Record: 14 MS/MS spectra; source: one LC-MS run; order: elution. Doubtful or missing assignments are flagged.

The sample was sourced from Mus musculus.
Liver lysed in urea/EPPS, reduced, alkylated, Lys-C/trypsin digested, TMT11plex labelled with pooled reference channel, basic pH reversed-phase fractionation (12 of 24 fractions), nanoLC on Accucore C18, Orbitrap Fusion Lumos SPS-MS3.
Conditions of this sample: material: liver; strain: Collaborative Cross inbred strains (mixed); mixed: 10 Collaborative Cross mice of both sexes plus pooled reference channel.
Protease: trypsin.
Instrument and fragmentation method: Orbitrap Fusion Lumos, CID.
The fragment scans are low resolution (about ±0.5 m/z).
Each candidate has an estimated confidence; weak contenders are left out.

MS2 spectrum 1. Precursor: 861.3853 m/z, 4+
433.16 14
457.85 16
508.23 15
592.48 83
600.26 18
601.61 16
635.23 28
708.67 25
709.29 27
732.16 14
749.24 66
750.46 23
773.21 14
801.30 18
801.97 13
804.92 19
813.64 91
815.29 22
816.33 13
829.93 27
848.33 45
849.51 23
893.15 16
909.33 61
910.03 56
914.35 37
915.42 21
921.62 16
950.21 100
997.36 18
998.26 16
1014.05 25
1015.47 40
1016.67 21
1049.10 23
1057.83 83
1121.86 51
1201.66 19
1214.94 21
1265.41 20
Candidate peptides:
- (tmt)-GVDVSQVTWQSQGDTPC(cam)SC(cam)C(cam)IVNNSN(deam)GSR	more likely than not
- (tmt)-GVDVSQVTWQSQGDTPC(cam)SC(cam)C(cam)IVNN(deam)SNGSR	less likely
- (tmt)-GVDVSQVTWQSQGDTPC(cam)SC(cam)C(cam)IVN(deam)NSNGSR	less likely
Peaks accounted for for the first candidate:
- b7++, 457.85
- b4+, 600.26
- y6+, 635.23
- y7-NH3+, 732.16
- y7+, 749.24
- y14++, 813.64
- b6+, 815.29
- b6+ M+1, 816.33
- y8+, 848.33
- y8+ M+1, 849.51
- b15++, 909.33
- b7+, 914.35
- b7+ M+1, 915.42
- y16++, 921.62
- y17++, 950.21
- b8-H2O+, 997.36
- y18++, 1014.05
- b8+, 1015.47
- y19++, 1057.83
- y20++, 1121.86
- b9+, 1201.66
- y21++, 1214.94
- y22++, 1265.41

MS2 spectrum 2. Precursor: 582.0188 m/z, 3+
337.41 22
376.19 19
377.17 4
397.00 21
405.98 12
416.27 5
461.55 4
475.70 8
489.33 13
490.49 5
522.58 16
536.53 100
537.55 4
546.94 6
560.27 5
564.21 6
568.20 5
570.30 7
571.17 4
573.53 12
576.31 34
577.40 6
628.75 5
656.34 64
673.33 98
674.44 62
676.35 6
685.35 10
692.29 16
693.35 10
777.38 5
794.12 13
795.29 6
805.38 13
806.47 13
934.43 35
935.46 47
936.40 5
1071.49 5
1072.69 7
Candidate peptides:
- (tmt)-SVYLIEHPSLK(tmt)	almost certain
Peaks accounted for:
- y4++, 337.41
- y1+, 376.19
- y1+ M+1, 377.17
- y5++, 405.98
- b2+, 416.27
- y2+, 489.33
- y2+ M+1, 490.49
- b7++, 536.53
- y3+, 576.31
- y3+ M+1, 577.40
- b9++, 628.75
- y4+, 673.33
- b10++, 685.35
- b4+, 692.29
- b4+ M+1, 693.35
- b5+, 805.38
- b6+, 934.43
- b7+, 1071.49

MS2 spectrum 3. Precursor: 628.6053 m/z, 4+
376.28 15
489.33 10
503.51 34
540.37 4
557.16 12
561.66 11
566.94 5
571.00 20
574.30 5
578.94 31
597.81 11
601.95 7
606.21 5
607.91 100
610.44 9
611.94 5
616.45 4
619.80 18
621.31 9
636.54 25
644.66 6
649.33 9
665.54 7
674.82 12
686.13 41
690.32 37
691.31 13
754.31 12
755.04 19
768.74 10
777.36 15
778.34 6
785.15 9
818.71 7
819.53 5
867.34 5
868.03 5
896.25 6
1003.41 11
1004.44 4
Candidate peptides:
- (tmt)-AFLESPEHVNRPLAAC(cam)IK(tmt) selected as M+1	almost certain
Peaks accounted for:
- y1+, 376.28
- y2+, 489.33
- y11+++, 503.51
- b8++, 571.00
- y13+++, 578.94
- b14+++, 597.81
- y14+++, 607.91
- b15+++, 621.31
- y9++, 636.54
- y3+, 649.33
- b16+++, 674.82
- y10++, 686.13
- b4+, 690.32
- b4+ M+1, 691.31
- y11++, 754.31
- b5+, 777.36
- b5+ M+1, 778.34
- y13++, 867.34
- b7+, 1003.41
- b7+ M+1, 1004.44

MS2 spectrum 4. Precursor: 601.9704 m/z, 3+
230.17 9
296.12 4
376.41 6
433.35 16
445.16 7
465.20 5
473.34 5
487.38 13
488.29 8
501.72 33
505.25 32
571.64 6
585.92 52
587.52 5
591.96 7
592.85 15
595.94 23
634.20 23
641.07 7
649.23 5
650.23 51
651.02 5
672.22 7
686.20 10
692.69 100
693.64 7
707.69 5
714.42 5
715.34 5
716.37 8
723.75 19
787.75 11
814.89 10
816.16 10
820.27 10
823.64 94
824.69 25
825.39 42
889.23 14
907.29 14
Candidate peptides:
- (tmt)-C(cam)DEWSIISEGK(tmt) and a sodium ion in place of a proton (+21.982 Da), position not fixed by the fragments	highly likely
Peaks accounted for:
- y2+, 433.35
- b5-H2O++, 445.16
- b6-H2O++, 501.72
- b2+, 505.25
- y8++, 585.92
- p-H2O+++, 595.94
- b3+, 634.20
- y9++, 650.23
- b9++, 686.20
- y10++, 707.69
- b4+, 820.27
- b5-H2O+, 889.23
- b5+, 907.29

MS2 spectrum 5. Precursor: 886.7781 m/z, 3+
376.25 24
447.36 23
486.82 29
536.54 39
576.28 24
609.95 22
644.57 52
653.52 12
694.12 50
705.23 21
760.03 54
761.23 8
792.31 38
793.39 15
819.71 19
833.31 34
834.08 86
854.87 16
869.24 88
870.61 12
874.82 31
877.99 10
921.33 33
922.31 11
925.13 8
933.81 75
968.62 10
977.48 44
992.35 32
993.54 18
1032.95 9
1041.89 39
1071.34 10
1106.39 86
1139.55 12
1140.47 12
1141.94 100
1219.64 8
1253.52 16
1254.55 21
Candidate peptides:
- (tmt)-NHYQAEVFSVN(deam)FAESEEAK(tmt)	more likely than not
- (tmt)-N(deam)HYQAEVFSVNFAESEEAK(tmt)	less likely
- (tmt)-NHYQ(deam)AEVFSVNFAESEEAK(tmt)	less likely
Peaks accounted for for the first candidate:
- y1+, 376.25
- y2+, 447.36
- b6++, 486.82
- b7++, 536.54
- y3+, 576.28
- b8++, 609.95
- b9++, 653.52
- y4+, 705.23
- y5+, 792.31
- y5+ M+1, 793.39
- b12++, 834.08
- b13++, 869.24
- y6+, 921.33
- y6+ M+1, 922.31
- b14-H2O++, 925.13
- b14++, 933.81
- b15-H2O++, 968.62
- b15++, 977.48
- y7+, 992.35
- y7+ M+1, 993.54
- b16-H2O++, 1032.95
- b16++, 1041.89
- b7+, 1071.34
- b17++, 1106.39
- y8+, 1139.55
- b18++, 1141.94
- y9+, 1254.55

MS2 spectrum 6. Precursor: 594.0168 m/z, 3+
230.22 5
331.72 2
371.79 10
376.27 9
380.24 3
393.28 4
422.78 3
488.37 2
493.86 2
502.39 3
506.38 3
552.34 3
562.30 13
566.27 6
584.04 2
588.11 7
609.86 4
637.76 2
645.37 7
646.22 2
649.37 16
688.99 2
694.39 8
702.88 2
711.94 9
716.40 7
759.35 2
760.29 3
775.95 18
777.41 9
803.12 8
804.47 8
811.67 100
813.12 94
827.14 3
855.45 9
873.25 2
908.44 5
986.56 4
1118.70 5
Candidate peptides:
- (tmt)-YIRPLMQSWK(tmt)	almost certain
Peaks accounted for:
- y1+, 376.27
- b1+, 393.28
- b2-H2O+, 488.37
- b2+, 506.38
- y2+, 562.30
- b7++, 566.27
- b8++, 609.86
- y8++, 637.76
- b3-NH3+, 645.37
- b3-NH3+ M+1, 646.22
- y3+, 649.37
- b9++, 702.88
- y4+, 777.41
- b5-NH3+, 855.45
- y5+, 908.44
- b6-NH3+, 986.56
- y7+, 1118.70

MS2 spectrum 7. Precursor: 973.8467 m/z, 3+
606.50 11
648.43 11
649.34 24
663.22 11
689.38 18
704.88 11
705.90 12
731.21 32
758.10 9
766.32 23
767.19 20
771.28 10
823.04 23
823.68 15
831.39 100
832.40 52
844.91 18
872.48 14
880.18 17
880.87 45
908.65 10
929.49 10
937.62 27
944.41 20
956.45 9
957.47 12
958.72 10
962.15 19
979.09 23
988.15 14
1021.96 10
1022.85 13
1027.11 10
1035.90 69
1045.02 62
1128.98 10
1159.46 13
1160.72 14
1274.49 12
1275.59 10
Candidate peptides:
- (tmt)-NPLVLVYMRHAYGLGEHYNSVTR selected as M+1	less likely
Peaks accounted for:
- b5+, 766.32
- b13++, 872.48
- y15++, 880.87
- b14++, 929.49
- b15++, 957.47
- b16++, 1021.96

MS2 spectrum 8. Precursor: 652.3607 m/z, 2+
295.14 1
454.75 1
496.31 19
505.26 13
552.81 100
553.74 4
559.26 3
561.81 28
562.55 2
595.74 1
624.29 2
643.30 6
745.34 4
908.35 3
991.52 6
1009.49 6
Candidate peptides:
- (tmt)-VYGPVYTLY	highly likely
Peaks accounted for:
- y2+, 295.14
- y4+, 559.26
- p-H2O++, 643.30
- b5+, 745.34
- b6+, 908.35
- b7-H2O+, 991.52
- b7+, 1009.49

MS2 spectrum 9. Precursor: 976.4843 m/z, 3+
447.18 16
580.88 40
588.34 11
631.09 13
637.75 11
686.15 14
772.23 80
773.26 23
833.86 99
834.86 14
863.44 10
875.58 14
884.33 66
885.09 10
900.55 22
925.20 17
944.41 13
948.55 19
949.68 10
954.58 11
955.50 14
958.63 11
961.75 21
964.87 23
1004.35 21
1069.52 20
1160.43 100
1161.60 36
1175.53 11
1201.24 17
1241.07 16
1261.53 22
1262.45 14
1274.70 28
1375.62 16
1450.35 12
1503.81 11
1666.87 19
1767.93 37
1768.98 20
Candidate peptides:
- (tmt)-NLLENSGW(diox)VTQYTPYQPEVSQGR	less likely
Peaks accounted for:
- y4+, 447.18
- y10++, 580.88
- b8++, 588.34
- y11++, 631.09
- y7+, 772.23
- y7+ M+1, 773.26
- b12++, 833.86
- b13-H2O++, 875.58
- b13++, 884.33
- b6+ or y8+, 900.55
- b16-H2O++, 1069.52
- y10+, 1160.43
- y10+ M+1, 1161.60
- b8+, 1175.53
- b19++, 1241.07
- y11+, 1261.53
- y11+ M+1, 1262.45
- b9+, 1274.70
- b10+, 1375.62
- b11+, 1503.81
- b12+, 1666.87
- b13+, 1767.93
- b13+ M+1, 1768.98

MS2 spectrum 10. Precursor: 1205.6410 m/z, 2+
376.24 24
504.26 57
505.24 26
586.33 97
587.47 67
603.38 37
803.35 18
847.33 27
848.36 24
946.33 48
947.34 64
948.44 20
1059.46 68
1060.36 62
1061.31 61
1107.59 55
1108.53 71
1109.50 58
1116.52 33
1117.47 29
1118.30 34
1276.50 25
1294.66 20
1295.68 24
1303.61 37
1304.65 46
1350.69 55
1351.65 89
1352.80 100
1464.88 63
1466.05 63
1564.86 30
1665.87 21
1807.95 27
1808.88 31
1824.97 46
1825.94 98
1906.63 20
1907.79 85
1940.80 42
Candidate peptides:
- (tmt)-AAVDC(cam)TVLGWGSC(cam)TVVGAK(tmt) selected as M+1	almost certain
Peaks accounted for:
- y1+, 376.24
- y3+, 504.26
- y3+ M+1, 505.24
- b4+, 586.33
- y4+, 603.38
- y6+, 803.35
- b6+, 847.33
- b7+, 946.33
- b8+, 1059.46
- y9+, 1107.59
- b9+, 1116.52
- b9+ M+1, 1117.47
- y11+, 1350.69

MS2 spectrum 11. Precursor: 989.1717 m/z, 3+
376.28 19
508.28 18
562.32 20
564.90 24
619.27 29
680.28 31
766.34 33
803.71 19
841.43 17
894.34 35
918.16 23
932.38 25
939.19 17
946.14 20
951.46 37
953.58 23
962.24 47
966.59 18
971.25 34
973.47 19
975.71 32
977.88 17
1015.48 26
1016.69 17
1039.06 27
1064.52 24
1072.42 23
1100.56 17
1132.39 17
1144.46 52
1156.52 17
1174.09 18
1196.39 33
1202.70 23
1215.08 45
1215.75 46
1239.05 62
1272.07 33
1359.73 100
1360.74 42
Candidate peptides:
- (tmt)-GSDC(cam)GIVN(deam)VNIPTSGAEIGGAFGGEK(tmt)	about even
- (tmt)-GSDC(cam)GIVNVN(deam)IPTSGAEIGGAFGGEK(tmt)	less likely
Peaks accounted for for the first candidate:
- y1+, 376.28
- y3+, 562.32
- y4+, 619.27
- b11++, 680.28
- y5+, 766.34
- y15++, 803.71
- y7+, 894.34
- y8+, 951.46
- b8-H2O+ or y19-H2O++, 1015.48
- y9+, 1064.52
- b21++, 1100.56
- b9+, 1132.39
- b22++, 1174.09
- b23++, 1202.70
- y23++, 1239.05
- b11+, 1359.73
- b11+ M+1, 1360.74

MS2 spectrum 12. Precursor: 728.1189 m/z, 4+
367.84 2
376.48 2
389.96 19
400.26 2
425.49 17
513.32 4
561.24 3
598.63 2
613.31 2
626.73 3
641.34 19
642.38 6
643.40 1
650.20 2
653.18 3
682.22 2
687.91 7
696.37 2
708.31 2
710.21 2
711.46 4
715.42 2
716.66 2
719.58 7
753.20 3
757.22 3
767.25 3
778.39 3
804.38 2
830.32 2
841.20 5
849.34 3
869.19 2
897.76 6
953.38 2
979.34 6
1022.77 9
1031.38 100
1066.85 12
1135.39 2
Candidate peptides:
- (tmt)-GIIQHAPNLENIELYWNSYNNR plus a sodium ion in place of a proton (+21.982 Da), site not determined	highly likely
Peaks accounted for:
- b5++, 389.96
- b2+, 400.26
- b6++, 425.49
- b3+, 513.32
- b4+, 641.34
- b4+ M+1, 642.38
- y5+, 653.18
- y6+, 767.25
- b5+, 778.39
- b6+, 849.34
- y7+, 953.38
- y16++, 1031.38
- y17++, 1066.85

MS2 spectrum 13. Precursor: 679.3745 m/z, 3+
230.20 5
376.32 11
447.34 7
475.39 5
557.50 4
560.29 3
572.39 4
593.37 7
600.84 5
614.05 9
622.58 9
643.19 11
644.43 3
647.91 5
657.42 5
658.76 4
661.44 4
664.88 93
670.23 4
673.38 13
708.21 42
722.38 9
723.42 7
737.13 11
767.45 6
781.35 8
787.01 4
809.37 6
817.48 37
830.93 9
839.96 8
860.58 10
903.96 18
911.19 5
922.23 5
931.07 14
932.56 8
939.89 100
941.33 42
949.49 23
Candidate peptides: none found

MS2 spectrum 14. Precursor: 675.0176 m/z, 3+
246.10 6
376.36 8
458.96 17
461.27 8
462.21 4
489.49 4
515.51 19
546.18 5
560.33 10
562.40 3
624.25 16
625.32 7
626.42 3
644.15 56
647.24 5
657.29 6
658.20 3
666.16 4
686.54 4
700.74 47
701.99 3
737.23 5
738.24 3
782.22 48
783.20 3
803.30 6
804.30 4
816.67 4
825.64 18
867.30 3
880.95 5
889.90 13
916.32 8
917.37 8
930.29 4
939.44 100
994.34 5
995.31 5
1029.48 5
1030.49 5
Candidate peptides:
- (tmt)-NMAEQIIQEIYSQVQ	highly likely
Peaks accounted for:
- y2+, 246.10
- b6++, 458.96
- y4+, 461.27
- y4+ M+1, 462.21
- b7++, 515.51
- b3+, 546.18
- y5+, 624.25
- y5+ M+1, 625.32
- b9++, 644.15
- a4+, 647.24
- b4-H2O+, 657.29
- b10++, 700.74
- y6+, 737.23
- y6+ M+1, 738.24
- b11++, 782.22
- b5+, 803.30
- b5+ M+1, 804.30
- b12++, 825.64
- b13++, 889.90
- b6+, 916.32
- b14++, 939.44
- y8+, 994.34
- b7+, 1029.48